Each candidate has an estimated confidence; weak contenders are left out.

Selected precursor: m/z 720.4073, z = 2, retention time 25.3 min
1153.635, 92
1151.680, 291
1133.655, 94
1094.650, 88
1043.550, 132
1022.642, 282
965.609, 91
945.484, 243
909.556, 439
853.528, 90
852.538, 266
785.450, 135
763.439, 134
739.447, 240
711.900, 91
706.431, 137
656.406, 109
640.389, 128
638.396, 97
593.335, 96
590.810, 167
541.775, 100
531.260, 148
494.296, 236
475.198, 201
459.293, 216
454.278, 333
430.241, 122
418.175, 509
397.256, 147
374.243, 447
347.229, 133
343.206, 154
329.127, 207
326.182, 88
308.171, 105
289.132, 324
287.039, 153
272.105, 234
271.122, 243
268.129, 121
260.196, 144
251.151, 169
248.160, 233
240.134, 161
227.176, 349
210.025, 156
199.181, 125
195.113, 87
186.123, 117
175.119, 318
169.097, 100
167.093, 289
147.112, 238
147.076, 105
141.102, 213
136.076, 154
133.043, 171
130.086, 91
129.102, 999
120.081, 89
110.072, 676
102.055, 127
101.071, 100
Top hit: C(cam)KELGITALH(cam)IK
Match confidence: low
Other candidates: none close
Precursor neutral mass: 1438.800 Da
Peak identities:
1153.635, 92 [n/a]
1151.680, 291 [y10+]
1133.655, 94 [y10-H2O+]
1094.650, 88 [n/a]
1043.550, 132 [n/a]
1022.642, 282 [y9+]
965.609, 91 [n/a]
945.484, 243 [n/a]
909.556, 439 [y8+]
853.528, 90 [n/a]
852.538, 266 [y7+]
785.450, 135 [n/a]
763.439, 134 [n/a]
739.447, 240 [y6+]
711.900, 91 [prec-NH3++]
706.431, 137 [n/a]
656.406, 109 [n/a]
640.389, 128 [y11++]
638.396, 97 [y5+]
593.335, 96 [n/a]
590.810, 167 [b10++]
541.775, 100 [n/a]
531.260, 148 [b4+]
494.296, 236 [n/a]
475.198, 201 [n/a]
459.293, 216 [n/a]
454.278, 333 [y3+]
430.241, 122 [n/a]
418.175, 509 [b3+]
397.256, 147 [n/a]
374.243, 447 [n/a]
347.229, 133 [n/a]
343.206, 154 [n/a]
329.127, 207 [n/a]
326.182, 88 [n/a]
308.171, 105 [int LH(cam)]
289.132, 324 [b2+]
287.039, 153 [n/a]
272.105, 234 [b2-NH3+]
271.122, 243 [b2-H2O+]
268.129, 121 [n/a]
260.196, 144 [y2+]
251.151, 169 [n/a]
248.160, 233 [n/a]
240.134, 161 [n/a]
227.176, 349 [n/a]
210.025, 156 [n/a]
199.181, 125 [n/a]
195.113, 87 [n/a]
186.123, 117 [n/a]
175.119, 318 [n/a]
169.097, 100 [n/a]
167.093, 289 [n/a]
147.112, 238 [y1+]
147.076, 105 [n/a]
141.102, 213 [n/a]
136.076, 154 [n/a]
133.043, 171 [a1+]
130.086, 91 [y1-NH3+]
129.102, 999 [y1-H2O+]
120.081, 89 [n/a]
110.072, 676 [imm. H]
102.055, 127 [imm. E]
101.071, 100 [n/a]

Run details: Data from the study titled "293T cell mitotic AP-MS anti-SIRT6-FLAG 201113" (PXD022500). Organism(s): Homo sapiens. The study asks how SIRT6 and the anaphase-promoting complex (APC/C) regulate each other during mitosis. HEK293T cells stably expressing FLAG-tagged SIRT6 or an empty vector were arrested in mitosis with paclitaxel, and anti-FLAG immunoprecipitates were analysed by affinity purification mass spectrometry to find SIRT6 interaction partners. Conditions of this sample: strain: HEK293T; material: cells; treatment: paclitaxel (mitotic arrest); time: mitosis; medium: DMEM with 10% fetal bovine serum; extract: anti-FLAG immunoprecipitation, in-gel digest. The protease here was trypsin. The instrument in this experiment was Q Exactive HF; ions were fragmented by HCD.